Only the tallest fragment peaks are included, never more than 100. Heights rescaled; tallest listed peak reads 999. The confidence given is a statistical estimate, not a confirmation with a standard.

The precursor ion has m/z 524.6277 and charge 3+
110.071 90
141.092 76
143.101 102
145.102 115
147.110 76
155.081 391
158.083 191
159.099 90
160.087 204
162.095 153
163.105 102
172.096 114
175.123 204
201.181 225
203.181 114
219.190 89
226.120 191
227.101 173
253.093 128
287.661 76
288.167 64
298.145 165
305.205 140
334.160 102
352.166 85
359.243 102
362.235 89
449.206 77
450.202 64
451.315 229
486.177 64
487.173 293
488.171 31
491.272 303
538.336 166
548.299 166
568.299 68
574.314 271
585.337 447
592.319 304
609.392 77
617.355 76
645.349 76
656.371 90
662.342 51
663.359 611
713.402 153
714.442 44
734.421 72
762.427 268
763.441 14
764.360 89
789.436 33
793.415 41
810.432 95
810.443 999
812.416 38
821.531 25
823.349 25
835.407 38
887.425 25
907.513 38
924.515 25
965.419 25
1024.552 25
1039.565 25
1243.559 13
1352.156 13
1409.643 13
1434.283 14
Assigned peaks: 359.243: y3, 585.337: y5, 656.371: y6, 713.402: y7, 810.443: y8, 362.235: b1, 491.272: b2, 592.319: b3, 663.359: b4, 762.427: b5, 568.299: y5-NH3, 793.415: y8-NH3, 574.314: b3-H2O, 645.349: b4-H2O, 155.081: PG internal, 226.120: PGA internal, 227.101: PE internal
Interpretation: [iTRAQ8plex]-GETAVPGAPEALR (confidence 0.99)
Molecular formula: C61[13C]7H114N19[15N]O22 | Precursor mass error: -0.6 ppm | Intensity explained: 49% | Backbone bonds with an ion: 9 of 12 | Taxon: Homo sapiens | Observed mass: 1570.861 Da

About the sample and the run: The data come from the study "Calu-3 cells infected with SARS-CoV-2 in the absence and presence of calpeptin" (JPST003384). The sample was prepared from Homo sapiens. Sample conditions: strain: Calu-3; material: cells. The protease here was trypsin. Instrument = TripleTOF 5600.